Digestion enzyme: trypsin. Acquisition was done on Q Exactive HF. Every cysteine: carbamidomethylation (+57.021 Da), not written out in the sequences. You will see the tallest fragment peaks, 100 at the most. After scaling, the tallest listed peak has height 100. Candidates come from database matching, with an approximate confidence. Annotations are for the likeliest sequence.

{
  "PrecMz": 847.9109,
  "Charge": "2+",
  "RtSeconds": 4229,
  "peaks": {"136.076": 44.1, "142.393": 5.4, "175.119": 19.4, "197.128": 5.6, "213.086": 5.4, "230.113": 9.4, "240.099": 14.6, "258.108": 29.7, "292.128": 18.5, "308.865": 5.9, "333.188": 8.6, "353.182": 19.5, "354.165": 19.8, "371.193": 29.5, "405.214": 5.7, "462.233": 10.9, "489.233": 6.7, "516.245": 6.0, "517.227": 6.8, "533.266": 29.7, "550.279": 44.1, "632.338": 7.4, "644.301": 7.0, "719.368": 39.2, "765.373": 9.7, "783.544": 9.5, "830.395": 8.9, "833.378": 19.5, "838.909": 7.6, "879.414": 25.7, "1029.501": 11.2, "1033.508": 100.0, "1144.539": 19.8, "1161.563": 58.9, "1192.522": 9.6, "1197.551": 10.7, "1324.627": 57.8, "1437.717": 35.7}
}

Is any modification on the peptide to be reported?
No.

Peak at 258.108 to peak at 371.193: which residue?
The two peaks differ by 113.085; this matches leucine or isoleucine (L/I), residue mass 113.084.

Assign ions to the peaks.
175.119 -> y1 +R, 333.188 -> y3 +SA, 462.233 -> y4 +E, 533.266 -> y5 +A, 632.338 -> y6 +V, 719.368 -> y7 +S, 1033.508 -> y9 +WQ, 1161.563 -> y10 +Q, 1324.627 -> y11 +Y, 1437.717 -> y12 +L, 258.108 -> b2 +QE, 371.193 -> b3 +L, 240.099 -> b2-H2O, 353.182 -> b3-H2O, 354.165 -> b3-NH3, 516.245 -> b4-H2O, 517.227 -> b4-NH3, 644.301 -> b5-H2O, 1144.539 -> b9-H2O, 230.113 -> a2, 838.909 -> parent-H2O++, 292.128 -> int. YQ, 405.214 -> int. LYQ, 136.076 -> Y immonium

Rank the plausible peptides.
QELYQWQSVAESAR (confidence 0.99)